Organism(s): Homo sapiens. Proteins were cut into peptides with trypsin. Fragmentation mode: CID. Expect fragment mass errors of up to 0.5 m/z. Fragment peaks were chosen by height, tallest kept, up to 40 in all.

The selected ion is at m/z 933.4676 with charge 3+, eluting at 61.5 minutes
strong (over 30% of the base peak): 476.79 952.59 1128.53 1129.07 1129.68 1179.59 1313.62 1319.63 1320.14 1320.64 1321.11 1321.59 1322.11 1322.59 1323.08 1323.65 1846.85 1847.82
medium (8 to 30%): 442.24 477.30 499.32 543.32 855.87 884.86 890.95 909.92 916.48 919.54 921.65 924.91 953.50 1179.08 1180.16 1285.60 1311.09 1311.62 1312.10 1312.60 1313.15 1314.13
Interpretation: [+304.2071]-HTPLVEFEEEESDK[+304.2071]RESE
Match probability: 0.60
Observed mass: 2797.381 Da
Fragment ions: 952.59 [y5] | 476.79 [y5++] | 1128.53 [y16++] | 1179.08 [y17++] | 442.24 [b1] | 543.32 [b2] | 1846.85 [b13] | 855.87 [b16+++] | 884.86 [b17+++] | 953.50 [y5 iso1] | 1847.82 [b13 iso1]